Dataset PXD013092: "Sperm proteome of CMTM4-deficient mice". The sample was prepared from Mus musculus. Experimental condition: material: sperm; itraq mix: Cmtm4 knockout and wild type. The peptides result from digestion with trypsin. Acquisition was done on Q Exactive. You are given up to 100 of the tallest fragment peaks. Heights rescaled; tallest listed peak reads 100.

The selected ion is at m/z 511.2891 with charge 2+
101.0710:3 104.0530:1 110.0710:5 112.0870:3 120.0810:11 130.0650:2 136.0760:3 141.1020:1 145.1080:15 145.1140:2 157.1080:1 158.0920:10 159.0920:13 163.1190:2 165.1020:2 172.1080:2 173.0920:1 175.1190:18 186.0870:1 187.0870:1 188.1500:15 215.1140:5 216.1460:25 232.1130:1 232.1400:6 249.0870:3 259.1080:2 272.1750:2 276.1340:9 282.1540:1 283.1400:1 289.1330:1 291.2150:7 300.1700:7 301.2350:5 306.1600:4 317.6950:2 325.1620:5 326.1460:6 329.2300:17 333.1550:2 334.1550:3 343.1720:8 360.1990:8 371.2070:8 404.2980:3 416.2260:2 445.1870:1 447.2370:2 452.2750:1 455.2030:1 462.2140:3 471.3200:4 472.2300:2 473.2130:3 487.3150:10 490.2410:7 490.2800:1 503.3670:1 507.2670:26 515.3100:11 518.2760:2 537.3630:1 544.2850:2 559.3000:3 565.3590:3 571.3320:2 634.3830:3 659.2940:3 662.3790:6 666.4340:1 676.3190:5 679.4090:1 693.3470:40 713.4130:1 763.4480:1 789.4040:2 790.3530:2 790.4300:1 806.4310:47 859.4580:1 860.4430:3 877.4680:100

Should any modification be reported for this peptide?
Yes, the following: an iTRAQ 4-plex tag on the N-terminus.

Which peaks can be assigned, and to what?
  175.1190 y1 +R
  232.1400 y2 +G
  360.1990 y3 +Q
  507.2670 y4 +F
  693.3470 y5 +W
  806.4310 y6 +L
  216.1460 b1 +[iTRAQ4plex]-A
  329.2300 b2 +L
  515.3100 b3 +W
  662.3790 b4 +F
  790.4300 b5 +Q
  157.1080 y1-H2O
  158.0920 y1-NH3
  215.1140 y2-NH3
  343.1720 y3-NH3
  490.2410 y4-NH3
  676.3190 y5-NH3
  789.4040 y6-NH3
  188.1500 a1
  301.2350 a2
  487.3150 a3
  634.3830 a4
  186.0870 internal QG
  272.1750 internal LW-CO
  276.1340 internal FQ
  300.1700 internal LW
  306.1600 internal WF-CO
  333.1550 internal FQG
  334.1550 internal WF
  447.2370 internal LWF
  462.2140 internal WFQ
  101.0710 immonium Q
  112.0870 immonium R-NH3
  120.0810 immonium F
  159.0920 immonium W
  145.1080 whole tag

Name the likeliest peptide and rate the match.
1. [iTRAQ4plex]-ALWFQGR - firm, 99%

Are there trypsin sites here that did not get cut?
No missed cleavages.

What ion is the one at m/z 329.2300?
The signal at m/z 329.2300 is annotated b2: the first 2 residues (AL), charge 1+.